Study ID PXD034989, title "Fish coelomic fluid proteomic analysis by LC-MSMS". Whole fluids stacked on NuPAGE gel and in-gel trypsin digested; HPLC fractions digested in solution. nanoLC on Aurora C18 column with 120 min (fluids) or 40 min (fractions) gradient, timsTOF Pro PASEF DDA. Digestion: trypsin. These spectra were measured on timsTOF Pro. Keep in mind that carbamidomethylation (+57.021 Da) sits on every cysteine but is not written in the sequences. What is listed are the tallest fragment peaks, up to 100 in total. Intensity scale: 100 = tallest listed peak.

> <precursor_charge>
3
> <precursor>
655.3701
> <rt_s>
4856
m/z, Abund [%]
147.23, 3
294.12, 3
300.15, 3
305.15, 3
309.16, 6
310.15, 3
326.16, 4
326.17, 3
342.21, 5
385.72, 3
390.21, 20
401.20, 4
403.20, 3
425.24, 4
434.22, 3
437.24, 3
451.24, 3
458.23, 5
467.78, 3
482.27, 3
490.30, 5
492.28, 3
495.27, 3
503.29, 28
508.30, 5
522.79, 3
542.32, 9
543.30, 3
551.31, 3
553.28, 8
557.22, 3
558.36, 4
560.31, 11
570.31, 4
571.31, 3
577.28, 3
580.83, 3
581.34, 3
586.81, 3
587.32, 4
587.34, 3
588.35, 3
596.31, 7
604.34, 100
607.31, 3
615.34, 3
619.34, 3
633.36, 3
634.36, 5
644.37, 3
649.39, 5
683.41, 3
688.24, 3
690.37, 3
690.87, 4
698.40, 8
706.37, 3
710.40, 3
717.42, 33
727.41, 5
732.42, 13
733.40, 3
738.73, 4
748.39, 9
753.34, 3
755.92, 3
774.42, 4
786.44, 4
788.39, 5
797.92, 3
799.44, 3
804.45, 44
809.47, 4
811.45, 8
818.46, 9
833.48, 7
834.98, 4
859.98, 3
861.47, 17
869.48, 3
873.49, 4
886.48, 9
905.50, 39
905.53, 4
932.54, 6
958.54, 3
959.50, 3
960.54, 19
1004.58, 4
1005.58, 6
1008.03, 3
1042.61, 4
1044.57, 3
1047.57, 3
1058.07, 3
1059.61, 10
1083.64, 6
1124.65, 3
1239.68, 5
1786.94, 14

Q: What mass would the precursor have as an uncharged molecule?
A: Evaluating 3 × (m/z − 1.00728) gives 1963.088 Da.

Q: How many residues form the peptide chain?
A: The peptide has 17 residues.

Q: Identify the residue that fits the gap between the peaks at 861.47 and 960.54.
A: The spacing of 99.07 matches valine (V), whose residue mass is 99.07.

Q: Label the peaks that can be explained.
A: 604.34 (y5); 804.45 (y7); 905.50 (y8); 717.42 (y6); 503.29 (y4); 390.21 (y3); 960.54 (b8); 861.47 (b7); 1059.61 (b9); 886.48 (b16-H2O 2+); 698.40 (b6); 833.48 (a7); 932.54 (a8); 570.31 (b5); 786.44 (y7-H2O); 580.83 (b10 2+); 615.34 (b11-H2O 2+); 859.98 (y15-NH3 2+)

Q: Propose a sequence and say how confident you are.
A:
1. LDLLDKYVVTSITITNR 99%